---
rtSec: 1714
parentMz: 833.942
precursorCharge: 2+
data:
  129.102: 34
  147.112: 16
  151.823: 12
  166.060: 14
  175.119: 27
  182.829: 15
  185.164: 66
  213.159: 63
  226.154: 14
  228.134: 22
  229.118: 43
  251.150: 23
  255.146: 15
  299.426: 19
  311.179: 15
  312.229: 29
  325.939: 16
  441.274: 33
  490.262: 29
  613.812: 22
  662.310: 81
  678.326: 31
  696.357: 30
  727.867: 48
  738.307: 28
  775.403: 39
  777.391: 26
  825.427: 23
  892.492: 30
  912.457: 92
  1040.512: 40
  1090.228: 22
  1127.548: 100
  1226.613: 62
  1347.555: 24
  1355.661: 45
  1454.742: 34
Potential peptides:
1) LVVEVSQHLGDDTVR (0.99)
Elemental formula: C71H119N21O25
Calculated mass: 1665.8686 Da
Explained intensity: 77%
Bonds covered: 11 of 14
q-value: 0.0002
Precursor neutral mass: 1665.869 Da
Order taken from the database: G10-D11, D12-V14
Peak annotations: 175.119 (y(1)), 490.262 (y(4)), 662.310 (y(6)), 775.403 (y(7)), 912.457 (y(8)), 1040.512 (y(9)), 1127.548 (y(10)), 1226.613 (y(11)), 613.812 (y(11)^2+), 1355.661 (y(12)), 678.326 (y(12)^2+), 1454.742 (y(13)), 727.867 (y(13)^2+), 777.391 (y(14)^2+), 213.159 (b(2)), 312.229 (b(3)), 441.274 (b(4)), 892.492 (b(8)), 185.164 (a(2)), 825.427 (prec-NH3^2+), 229.118 (int VE), 251.150 (int HL)

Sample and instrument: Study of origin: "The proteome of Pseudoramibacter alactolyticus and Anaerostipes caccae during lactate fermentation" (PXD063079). Species listed for the study: Anaerostipes caccae and Pseudoramibacter alactolyticus. Proteomics of the chain-elongating bacteria Pseudoramibacter alactolyticus and Anaerostipes caccae grown on lactate with added acetate. For P. alactolyticus, the effect of leaving out acetate on the soluble proteome was also tested by comparing cultures grown on lactate with and without acetate. Sample conditions: material: cells; time: mid-exponential phase. Protease: trypsin. Acquisition details: instrument Q Exactive, fragmentation HCD.